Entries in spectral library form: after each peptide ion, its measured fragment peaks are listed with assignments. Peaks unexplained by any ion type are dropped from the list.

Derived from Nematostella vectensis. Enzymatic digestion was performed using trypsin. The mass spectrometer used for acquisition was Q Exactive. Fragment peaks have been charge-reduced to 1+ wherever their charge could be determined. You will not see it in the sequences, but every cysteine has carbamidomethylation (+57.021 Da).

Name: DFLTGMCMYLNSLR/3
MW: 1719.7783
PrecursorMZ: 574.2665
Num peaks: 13
120.081 34 imm(F)
133.043 14 imm(C(cam))
136.076 100 imm(Y)
175.120 17 y1
235.108 89 a2
263.102 58 b2
489.278 75 y4
602.361 76 y5
748.394 10 y6-NH3
765.425 64 y6
825.338 8 b7
896.457 27 y7
1056.500 13 y8
Est. probability: 99%

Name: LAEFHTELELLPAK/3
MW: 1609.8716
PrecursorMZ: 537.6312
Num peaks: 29
120.081 100 imm(F)
129.102 20 y1-H2O
130.086 11 y1-NH3
141.102 5 int(PA-CO)
147.113 19 y1
157.134 23 a2
169.097 6 int(PA)
185.128 11 b2
215.139 4 int(EL-CO)
218.150 7 y2
243.133 7 int(EL)
285.133 4 int(FH)
297.192 4 y3-H2O
315.203 69 y3
414.177 4 int(EFH)
428.287 8 y4
541.372 3 y5
649.361 4 y11^2
705.376 4 y12-NH3^2
783.492 5 y7
828.386 6 b7
1013.580 10 y9
1070.516 12 b9
1132.634 13 y10-H2O
1150.647 15 y10
1183.605 5 b10
1279.712 6 y11-H2O
1479.788 10 y13-H2O
1497.794 18 y13
Est. probability: 99%